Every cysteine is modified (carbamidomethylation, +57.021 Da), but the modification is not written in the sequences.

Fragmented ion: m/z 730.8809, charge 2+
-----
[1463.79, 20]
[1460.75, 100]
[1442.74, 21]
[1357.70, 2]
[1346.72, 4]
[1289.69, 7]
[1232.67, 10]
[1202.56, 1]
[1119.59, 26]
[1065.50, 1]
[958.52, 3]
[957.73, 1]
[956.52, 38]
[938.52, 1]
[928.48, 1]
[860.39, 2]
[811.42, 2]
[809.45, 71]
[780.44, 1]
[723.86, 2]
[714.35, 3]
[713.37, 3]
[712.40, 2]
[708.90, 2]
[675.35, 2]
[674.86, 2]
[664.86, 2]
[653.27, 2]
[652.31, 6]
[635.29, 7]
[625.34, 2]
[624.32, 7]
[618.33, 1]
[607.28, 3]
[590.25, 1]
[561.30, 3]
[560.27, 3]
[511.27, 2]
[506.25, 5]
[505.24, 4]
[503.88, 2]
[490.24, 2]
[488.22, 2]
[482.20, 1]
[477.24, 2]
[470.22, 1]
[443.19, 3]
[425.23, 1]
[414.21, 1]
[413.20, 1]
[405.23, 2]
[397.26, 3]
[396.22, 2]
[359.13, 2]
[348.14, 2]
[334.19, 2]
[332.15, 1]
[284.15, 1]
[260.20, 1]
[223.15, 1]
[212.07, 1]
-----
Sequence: NGGLYFPK(lac)DHLK, very likely
PTMs: lactylation on K8
Theoretical neutral mass: 1459.7460 Da
Share of listed intensity explained: 73%
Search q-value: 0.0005
Species: Mus musculus
Neutral mass: 1459.747 Da
Assigned peaks: b3-NH3 at 212.07; y2 at 260.20; y6-H2O++ at 396.22; y3 at 397.26; y6++ at 405.23; a5 at 477.24; b5 at 505.24; internal-FPK(lac)D at 560.27; a6 at 624.32; b6-NH3 at 635.29; b6 at 652.31; y11-H2O++ at 664.86; y5 at 712.40; y6 at 809.45; y7-H2O at 938.52; y7 at 956.52; y8 at 1119.59; y9 at 1232.67; y10 at 1289.69; y11 at 1346.72; prec at 1460.75

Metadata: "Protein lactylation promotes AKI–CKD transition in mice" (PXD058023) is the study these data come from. The biological material was derived from Mus musculus. Sample details: material: kidney. Peptides were generated by digestion with trypsin. Acquired on timsTOF Pro. These are deconvoluted peaks, so an ion of higher charge, the precursor included, can appear at its 1+ m/z.